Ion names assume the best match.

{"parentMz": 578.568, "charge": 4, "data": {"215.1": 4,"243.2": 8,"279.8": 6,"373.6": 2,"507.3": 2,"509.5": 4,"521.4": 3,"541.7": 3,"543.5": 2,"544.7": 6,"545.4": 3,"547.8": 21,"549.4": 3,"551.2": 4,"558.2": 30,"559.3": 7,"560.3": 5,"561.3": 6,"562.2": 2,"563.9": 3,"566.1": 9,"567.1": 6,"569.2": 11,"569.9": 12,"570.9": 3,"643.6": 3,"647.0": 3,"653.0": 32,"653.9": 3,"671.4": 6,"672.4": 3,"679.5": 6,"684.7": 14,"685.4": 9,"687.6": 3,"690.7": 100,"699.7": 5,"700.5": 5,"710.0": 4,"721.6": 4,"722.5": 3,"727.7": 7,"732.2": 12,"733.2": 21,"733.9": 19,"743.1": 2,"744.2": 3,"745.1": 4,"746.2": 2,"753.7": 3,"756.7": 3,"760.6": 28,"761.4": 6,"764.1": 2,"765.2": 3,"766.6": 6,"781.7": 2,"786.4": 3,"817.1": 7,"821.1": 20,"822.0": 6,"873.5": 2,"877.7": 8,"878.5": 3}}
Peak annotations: b2 = 243.2 | b15+++ = 547.8 | y5 = 558.2 | y5 M+1 = 559.3 | y18+++ = 653.0 | y6 = 671.4 | y6 M+1 = 672.4 | b6 = 679.5 | y19+++ = 690.7 | y13++ = 732.2 | y14++ = 760.6 | y7 = 786.4 | y15++ = 817.1 | b15++ = 821.1 | y16++ = 873.5 | b16++ = 877.7
Interpretation: IELPILIGTHHMGLDIPENAK, 99%
Mods: none | Backbone bonds with an ion: 9 of 20 | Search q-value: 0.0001 | Neutral mass: 2310.243 Da

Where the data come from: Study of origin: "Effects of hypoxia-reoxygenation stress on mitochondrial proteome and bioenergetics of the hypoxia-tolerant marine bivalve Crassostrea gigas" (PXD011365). Derived from Magallana gigas. Conditions of this sample: material: gill mitochondria; extract: phosphoprotein-enriched mitochondrial proteins. The protein sample was treated with trypsin for digestion. Low-resolution MS/MS; allow 0.5 m/z on fragment masses.